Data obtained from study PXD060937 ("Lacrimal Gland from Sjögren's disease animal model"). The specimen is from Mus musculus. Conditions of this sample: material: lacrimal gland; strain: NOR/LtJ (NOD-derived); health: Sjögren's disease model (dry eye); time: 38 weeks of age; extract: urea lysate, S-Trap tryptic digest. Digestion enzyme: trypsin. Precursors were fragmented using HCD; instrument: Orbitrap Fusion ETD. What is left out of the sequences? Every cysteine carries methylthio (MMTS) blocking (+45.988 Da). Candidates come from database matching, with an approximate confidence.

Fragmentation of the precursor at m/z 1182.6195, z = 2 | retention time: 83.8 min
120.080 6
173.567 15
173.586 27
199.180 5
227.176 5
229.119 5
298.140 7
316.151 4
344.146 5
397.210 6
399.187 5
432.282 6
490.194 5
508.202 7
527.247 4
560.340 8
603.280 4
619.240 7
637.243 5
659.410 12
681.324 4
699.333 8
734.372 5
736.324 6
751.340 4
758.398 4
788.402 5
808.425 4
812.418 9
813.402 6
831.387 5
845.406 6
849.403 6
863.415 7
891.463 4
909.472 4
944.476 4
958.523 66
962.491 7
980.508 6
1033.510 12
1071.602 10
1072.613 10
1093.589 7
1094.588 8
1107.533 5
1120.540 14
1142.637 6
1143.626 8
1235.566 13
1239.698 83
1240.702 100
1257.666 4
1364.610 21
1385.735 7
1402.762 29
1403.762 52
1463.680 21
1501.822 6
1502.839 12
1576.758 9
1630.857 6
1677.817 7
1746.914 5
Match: LLSSAFDEVYPALPSDVQTAIK [0.99]
Modified residues: none
Chemical formula: C108H170N24O35
Theoretical neutral mass: 2363.2260 Da
Error: -0.7 ppm
Protein match: Importin-5 (Ipo5, Q8BKC5)
Location: 69-90
Taxon: Mus musculus
Order taken from the database: S3-D7, P14-D16, T19-K22
Peak labels:
  120.080 imm F
  199.180 a2
  227.176 b2
  344.146 internal DEV
  399.187 internal PSDV
  432.282 y4
  527.247 internal PSDVQ
  560.340 y5
  659.410 y6
  734.372 b7
  845.406 b8-H2O
  863.415 b8
  944.476 b9-H2O
  958.523 y9
  962.491 b9
  1071.602 y10
  1072.613 y10 iso1
  1107.533 b10-H2O
  1142.637 y11
  1239.698 y12
  1240.702 y12 iso1
  1385.735 y13-NH3
  1402.762 y13
  1501.822 y14
  1630.857 y15